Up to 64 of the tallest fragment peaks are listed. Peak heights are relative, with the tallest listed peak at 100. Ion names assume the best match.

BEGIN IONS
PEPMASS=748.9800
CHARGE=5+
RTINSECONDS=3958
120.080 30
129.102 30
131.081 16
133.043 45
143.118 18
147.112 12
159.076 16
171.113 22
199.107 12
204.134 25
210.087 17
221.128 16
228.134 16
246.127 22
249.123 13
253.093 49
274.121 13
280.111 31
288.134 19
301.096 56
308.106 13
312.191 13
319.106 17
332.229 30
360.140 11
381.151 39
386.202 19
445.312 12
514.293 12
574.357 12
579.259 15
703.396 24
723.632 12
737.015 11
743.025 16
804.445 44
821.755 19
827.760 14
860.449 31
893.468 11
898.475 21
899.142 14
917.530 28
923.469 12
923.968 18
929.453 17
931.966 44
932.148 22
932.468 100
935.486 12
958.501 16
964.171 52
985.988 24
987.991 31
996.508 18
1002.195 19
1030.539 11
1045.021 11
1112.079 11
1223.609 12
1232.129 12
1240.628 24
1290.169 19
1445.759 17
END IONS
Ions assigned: y1 = 147.112; y2 = 204.134; y3 = 332.229; y4 = 445.312; y5 = 574.357; y6 = 703.396; y7 = 804.445; y8 = 917.530; y17++ = 1030.539; y18++ = 1112.079; y20++ = 1240.628; y21++ = 1290.169; y21+++ = 860.449; y24++ = 1445.759; y24+++ = 964.171; y25+++ = 1002.195; b2 = 159.076; b3 = 319.106; y1-H2O = 129.102; y9-H2O++ = 514.293; b3-H2O = 301.096; a2 = 131.081; internal PTI = 312.191; internal TEE = 360.140; internal TGLN = 386.202; F immonium = 120.080; C(cam) immonium = 133.043
First choice: ASC(+57.02)FTGLNPTIVQEYTKREEEIEQLTEELKGK, probability 0.99
PTMs: carbamidomethylation on C3 | Elemental formula: C162H262N42O57S | Calculated mass: 3739.8615 Da | Share of listed intensity explained: 45% | Bonds covered: 16 of 31 | From protein: Structural maintenance of chromosomes protein 5 (SMC5, Q8IY18) | Location: 879-910 | Organism: Homo sapiens

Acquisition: The sample was sourced from Homo sapiens. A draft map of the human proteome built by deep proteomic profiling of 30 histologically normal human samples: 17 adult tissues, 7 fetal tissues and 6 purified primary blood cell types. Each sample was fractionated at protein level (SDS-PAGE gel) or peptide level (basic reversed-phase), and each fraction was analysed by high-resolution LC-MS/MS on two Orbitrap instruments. Sample details: clinical group: histologically normal; time: fetal; material: ovary; extract: basic reversed-phase peptide fractionation; method: basic reversed-phase fractionation, LTQ Orbitrap Elite; fraction: 21. The protein sample was treated with trypsin for digestion. MS2 fragmentation method: HCD.